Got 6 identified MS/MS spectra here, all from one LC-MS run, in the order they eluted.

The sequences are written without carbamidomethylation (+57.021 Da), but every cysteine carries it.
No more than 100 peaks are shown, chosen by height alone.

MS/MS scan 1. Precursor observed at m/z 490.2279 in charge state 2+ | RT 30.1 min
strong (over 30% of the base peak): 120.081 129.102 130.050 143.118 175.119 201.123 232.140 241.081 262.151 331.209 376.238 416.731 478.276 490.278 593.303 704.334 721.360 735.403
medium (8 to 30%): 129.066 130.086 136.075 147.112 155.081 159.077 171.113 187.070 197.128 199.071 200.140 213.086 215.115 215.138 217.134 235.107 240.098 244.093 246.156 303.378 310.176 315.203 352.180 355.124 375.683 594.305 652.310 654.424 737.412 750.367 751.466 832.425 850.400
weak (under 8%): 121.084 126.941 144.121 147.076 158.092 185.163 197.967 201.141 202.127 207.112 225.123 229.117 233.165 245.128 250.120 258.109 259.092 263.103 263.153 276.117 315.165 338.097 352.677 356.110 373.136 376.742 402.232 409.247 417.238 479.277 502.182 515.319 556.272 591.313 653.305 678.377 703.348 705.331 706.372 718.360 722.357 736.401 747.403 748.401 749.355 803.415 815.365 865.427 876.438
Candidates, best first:
  (+42.01)-SEQDFVGR 0.99
Molecular formula: C41H62N12O16
Error: +0.6 ppm
Measured neutral mass: 978.441 Da
Order taken from the database: none
Identified fragments:
593.30 → y5+
232.14 → y2+
120.08 → imm. F
478.28 → y4+
721.36 → y6+
331.21 → y3+
130.05 → b1+
704.33 → y6-NH3+
241.08 → b2-H2O+
175.12 → y1+
240.10 → int EQ-H2O
355.12 → int EQD-H2O
352.18 → y6-H2O++
594.31 → y5+ M+1
244.09 → int QD
235.11 → int DF-CO
850.40 → y7+
215.12 → y2-NH3+
258.11 → int EQ
705.33 → y6-NH3+ M+1
722.36 → y6+ M+1
259.09 → b2+
502.18 → b4+
479.28 → y4+ M+1
263.10 → int DF
373.14 → int EQD
158.09 → y1-NH3+
703.35 → y6-H2O+
121.08 → imm. F M+1

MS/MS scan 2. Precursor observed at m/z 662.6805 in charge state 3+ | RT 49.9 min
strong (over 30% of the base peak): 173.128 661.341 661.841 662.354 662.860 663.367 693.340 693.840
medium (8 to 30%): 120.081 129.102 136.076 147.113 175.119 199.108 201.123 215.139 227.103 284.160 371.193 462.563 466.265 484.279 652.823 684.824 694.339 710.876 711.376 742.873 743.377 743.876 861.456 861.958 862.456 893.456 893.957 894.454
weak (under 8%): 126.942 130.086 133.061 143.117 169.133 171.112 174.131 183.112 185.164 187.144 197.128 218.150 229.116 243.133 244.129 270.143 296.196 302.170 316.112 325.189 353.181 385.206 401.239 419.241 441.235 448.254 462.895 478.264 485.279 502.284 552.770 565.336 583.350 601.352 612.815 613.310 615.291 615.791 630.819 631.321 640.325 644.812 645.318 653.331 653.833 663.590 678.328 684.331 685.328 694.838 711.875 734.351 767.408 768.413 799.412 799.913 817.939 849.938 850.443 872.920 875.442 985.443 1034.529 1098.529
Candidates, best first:
  TVSTLVPPSPGM(+15.99)NNRPFR 0.99
Molecular formula: C86H140N26O26S
Error: +2.2 ppm
Measured neutral mass: 1985.020 Da
Order taken from the database: T1-V2, P8-S9, P10-R15, P16-F17
Identified fragments:
693.34 → y12++
661.34 → y12-CH4SO++
693.84 → y12++ M+1
173.13 → a2+
661.84 → y12-CH4SO++ M+1
694.34 → y12++ M+2
893.96 → y16++ M+1
742.87 → y13++
861.46 → y16-CH4SO++
201.12 → b2+
861.96 → y16-CH4SO++ M+1
893.46 → y16++
743.38 → y13++ M+1
710.88 → y13-CH4SO++
120.08 → imm. F
284.16 → int STL-H2O
484.28 → b5-H2O+
711.38 → y13-CH4SO++ M+1
684.82 → y12-NH3++
894.45 → y16++ M+2
862.46 → y16-CH4SO++ M+2
175.12 → y1+
215.14 → int TL
371.19 → b4-H2O+
743.88 → y13++ M+2
799.91 → y14++ M+1
645.32 → y11++ M+1
302.17 → int STL
644.81 → y11++
197.13 → int VP
849.94 → y15++
502.28 → b5+
799.41 → y14++
187.14 → int TL-CO
685.33 → y12-NH3++ M+1
711.88 → y13-CH4SO++ M+2
694.84 → y12++ M+3
684.33 → y12-H2O++
270.14 → b3-H2O+
485.28 → b5-H2O+ M+1
583.35 → b6-H2O+
419.24 → y3+
174.13 → a2+ M+1
183.11 → b2-H2O+
601.35 → b6+
612.82 → y11-CH4SO++
552.77 → y9++
850.44 → y15++ M+1
817.94 → y15-CH4SO++
613.31 → y11-CH4SO++ M+1
401.24 → int VSTL
169.13 → int VP-CO

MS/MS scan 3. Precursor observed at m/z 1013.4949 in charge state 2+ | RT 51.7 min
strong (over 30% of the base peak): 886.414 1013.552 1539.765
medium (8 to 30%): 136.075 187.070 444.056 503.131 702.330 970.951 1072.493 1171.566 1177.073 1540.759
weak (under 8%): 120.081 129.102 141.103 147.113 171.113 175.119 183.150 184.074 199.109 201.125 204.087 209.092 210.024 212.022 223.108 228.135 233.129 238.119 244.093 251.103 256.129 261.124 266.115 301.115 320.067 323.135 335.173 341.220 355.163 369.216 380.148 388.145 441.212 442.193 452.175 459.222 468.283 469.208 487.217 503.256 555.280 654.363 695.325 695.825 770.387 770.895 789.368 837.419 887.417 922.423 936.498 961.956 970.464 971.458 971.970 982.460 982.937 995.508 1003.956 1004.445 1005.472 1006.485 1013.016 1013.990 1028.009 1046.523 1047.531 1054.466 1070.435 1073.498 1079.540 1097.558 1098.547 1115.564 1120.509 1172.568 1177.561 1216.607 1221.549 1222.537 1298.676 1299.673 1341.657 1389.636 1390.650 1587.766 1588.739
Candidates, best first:
  GGGESVPTGLVWPSPEAEEK 0.99
Molecular formula: C89H136N22O32
Error: +3.0 ppm
Measured neutral mass: 2024.975 Da
Order taken from the database: G1-E4, P7-T8, G9-L10, P15-E19
Identified fragments:
1539.77 → y14+
886.41 → y8+
1072.49 → y9+
1540.76 → y14+ M+1
1171.57 → y10+
702.33 → y6+
129.10 → y1-H2O+
887.42 → y8+ M+1
147.11 → y1+
770.39 → y14++
1073.50 → y9+ M+1
654.36 → int PTGLVW
468.28 → int PTGLV
469.21 → b6-H2O+
459.22 → a6+
1341.66 → y12+
770.90 → y14++ M+1
238.12 → int PTG-H2O
487.22 → b6+
369.22 → int PTGL
1172.57 → y10+ M+1
244.09 → int GGE
789.37 → y7+
388.15 → b5+
256.13 → int PTG
301.12 → b4+

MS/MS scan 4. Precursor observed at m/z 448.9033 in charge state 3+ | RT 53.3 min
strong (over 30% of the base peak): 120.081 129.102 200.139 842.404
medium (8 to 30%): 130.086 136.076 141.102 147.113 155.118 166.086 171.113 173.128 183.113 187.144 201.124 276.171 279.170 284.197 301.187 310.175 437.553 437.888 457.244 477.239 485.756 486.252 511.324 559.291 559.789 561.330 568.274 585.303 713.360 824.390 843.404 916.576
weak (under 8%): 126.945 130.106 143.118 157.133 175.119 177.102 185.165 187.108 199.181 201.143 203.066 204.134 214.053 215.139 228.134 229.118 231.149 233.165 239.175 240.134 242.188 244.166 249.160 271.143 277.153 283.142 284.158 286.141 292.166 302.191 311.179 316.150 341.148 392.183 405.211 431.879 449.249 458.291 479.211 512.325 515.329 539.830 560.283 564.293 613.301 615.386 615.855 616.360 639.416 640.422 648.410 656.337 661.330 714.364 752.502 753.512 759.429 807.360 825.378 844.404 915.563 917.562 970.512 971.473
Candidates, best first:
  NIFKEGAQFYK 0.99
Molecular formula: C64H93N15O17
Error: +0.5 ppm
Measured neutral mass: 1343.688 Da
Order taken from the database: N1-I2
Identified fragments:
129.10 → y1-H2O+
200.14 → a2+
120.08 → imm. F
842.40 → y7+
136.08 → imm. Y
147.11 → y1+
843.40 → y7+ M+1
130.09 → y1-NH3+
485.76 → y8++
713.36 → y6+
457.24 → y3+
559.29 → y9++
310.18 → y2+
568.27 → y4-NH3+
824.39 → y7-H2O+
559.79 → y9++ M+1
477.24 → y8-NH3++
585.30 → y4+
228.13 → b2+
825.38 → y7-NH3+
405.21 → int FKE
201.14 → a2+ M+1
714.36 → y6+ M+1
130.11 → y1-H2O+ M+1
656.34 → y5+
311.18 → y2+ M+1
844.40 → y7+ M+2
292.17 → y2-H2O+

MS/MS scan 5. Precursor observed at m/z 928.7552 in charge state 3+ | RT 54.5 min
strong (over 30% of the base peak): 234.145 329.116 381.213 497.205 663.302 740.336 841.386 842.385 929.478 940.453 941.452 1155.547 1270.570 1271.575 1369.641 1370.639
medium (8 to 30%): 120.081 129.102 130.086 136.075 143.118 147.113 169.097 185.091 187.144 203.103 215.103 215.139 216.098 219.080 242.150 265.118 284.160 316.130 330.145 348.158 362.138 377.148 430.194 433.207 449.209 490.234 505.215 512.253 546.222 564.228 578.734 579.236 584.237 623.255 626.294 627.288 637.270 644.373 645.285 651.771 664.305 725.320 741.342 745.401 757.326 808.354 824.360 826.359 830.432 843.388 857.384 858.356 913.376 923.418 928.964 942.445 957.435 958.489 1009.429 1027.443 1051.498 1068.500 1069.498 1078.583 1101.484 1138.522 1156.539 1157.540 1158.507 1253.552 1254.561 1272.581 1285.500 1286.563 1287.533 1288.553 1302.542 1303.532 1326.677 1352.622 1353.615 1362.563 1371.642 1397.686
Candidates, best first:
  TTVM(+15.99)DVYNSM(+15.99)AGIVDSQVTNNMFSK 0.99
Molecular formula: C116H186N30O43S3
Error: -0.5 ppm
Measured neutral mass: 2783.244 Da
Order taken from the database: V3-M4, N8-S9, M10-G12, S16-Q17
Identified fragments:
841.39 → y7+
1270.57 → y11+
940.45 → y8+
1271.58 → y11+ M+1
1369.64 → y12+
842.39 → y7+ M+1
234.15 → y2+
1370.64 → y12+ M+1
381.21 → y3+
663.30 → b6+
941.45 → y8+ M+1
740.34 → y6+
1155.55 → y10+
147.11 → y1+
129.10 → y1-H2O+
645.29 → b6-H2O+
136.08 → imm. Y
284.16 → b3-H2O+
216.10 → int SQ
1272.58 → y11+ M+2
362.14 → int VM(+15.99)D
1371.64 → y12+ M+2
626.29 → y5+
564.23 → b5+
1051.50 → y9-NH3+
826.36 → b7+
1253.55 → y11-NH3+
1302.54 → b12+
449.21 → b4+
512.25 → y4+
1352.62 → y12-NH3+
185.09 → b2-H2O+
546.22 → b5-H2O+
1285.50 → b12-NH3+
120.08 → imm. F
843.39 → y7+ M+2
808.35 → b7-H2O+
215.10 → int DV
741.34 → y6+ M+1
664.31 → b6+ M+1
430.19 → int VDSQ
203.10 → b2+
1254.56 → y11-NH3+ M+1
130.09 → y1-NH3+
824.36 → y7-NH3+
219.08 → int M(+15.99)A
1353.62 → y12-NH3+ M+1
1027.44 → b9+
1009.43 → b9-H2O+
242.15 → int AGI
348.16 → int TVM(+15.99)
1138.52 → y10-NH3+

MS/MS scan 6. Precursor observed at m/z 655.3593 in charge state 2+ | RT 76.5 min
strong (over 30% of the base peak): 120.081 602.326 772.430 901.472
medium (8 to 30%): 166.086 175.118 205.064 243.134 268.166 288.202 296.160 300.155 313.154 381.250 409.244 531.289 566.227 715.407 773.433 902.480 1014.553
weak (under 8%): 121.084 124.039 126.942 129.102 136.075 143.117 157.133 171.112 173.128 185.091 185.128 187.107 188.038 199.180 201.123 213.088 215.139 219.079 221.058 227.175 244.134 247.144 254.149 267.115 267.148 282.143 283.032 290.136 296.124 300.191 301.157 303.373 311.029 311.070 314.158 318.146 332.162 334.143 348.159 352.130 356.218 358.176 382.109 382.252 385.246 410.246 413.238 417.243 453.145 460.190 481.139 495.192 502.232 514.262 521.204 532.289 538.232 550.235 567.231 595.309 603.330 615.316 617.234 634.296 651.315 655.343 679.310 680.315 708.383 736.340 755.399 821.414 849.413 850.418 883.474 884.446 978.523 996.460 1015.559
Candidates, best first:
  (-17.03)-QAILEGLANELR 0.99
Molecular formula: C57H96N16O19
Error: +0.2 ppm
Measured neutral mass: 1308.704 Da
Order taken from the database: Q1-I3
Identified fragments:
772.43 → y7+
901.47 → y8+
602.33 → y5+
773.43 → y7+ M+1
243.13 → int LE
409.24 → b4+
296.16 → b3+
300.16 → int LEG
531.29 → y4+
902.48 → y8+ M+1
288.20 → y2+
381.25 → a4+
715.41 → y6+
175.12 → y1+
268.17 → a3+
1014.55 → y9+
595.31 → b6+
215.14 → int LE-CO
227.18 → int IL
603.33 → y5+ M+1
199.18 → int IL-CO
755.40 → y7-NH3+
884.45 → y8-NH3+
417.24 → y3+
185.13 → int AI
157.13 → int AI-CO
1015.56 → y9+ M+1
410.25 → b4+ M+1
532.29 → y4+ M+1
413.24 → int ILEG
514.26 → y4-NH3+
171.11 → int GL
356.22 → int ILE
382.25 → a4+ M+1
282.14 → int LEG-H2O
143.12 → int GL-CO
301.16 → int LEG M+1
244.13 → int LE M+1

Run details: The digest was prepared with trypsin. Fragmentation = HCD.